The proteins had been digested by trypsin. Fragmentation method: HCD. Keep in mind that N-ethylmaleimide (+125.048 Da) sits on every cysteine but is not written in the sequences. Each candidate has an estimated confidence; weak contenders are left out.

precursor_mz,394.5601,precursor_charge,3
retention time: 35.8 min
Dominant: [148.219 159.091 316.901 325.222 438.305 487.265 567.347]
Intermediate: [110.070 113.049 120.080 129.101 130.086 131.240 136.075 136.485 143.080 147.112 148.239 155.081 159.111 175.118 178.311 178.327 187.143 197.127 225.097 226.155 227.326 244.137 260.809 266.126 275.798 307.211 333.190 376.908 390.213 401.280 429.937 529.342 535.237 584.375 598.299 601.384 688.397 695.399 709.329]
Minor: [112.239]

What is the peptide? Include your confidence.
KPVIEQPGWK (high, 99%)

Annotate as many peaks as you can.
129.101 [y1-H2O] | 130.086 [y1-NH3] | 147.112 [y1] | 155.081 [internal-PG] | 159.091 [imm(W)] | 197.127 [internal-PV] | 226.155 [b2] | 244.137 [y4²⁺] | 307.211 [b3-H2O] | 325.222 [b3] | 333.190 [y2] | 390.213 [y3] | 438.305 [b4] | 487.265 [y4] | 567.347 [b5] | 598.299 [y5-NH3] | 695.399 [b6]

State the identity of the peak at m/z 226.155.
The signal at m/z 226.155 is annotated b2: the first 2 residues (KP), charge 1+.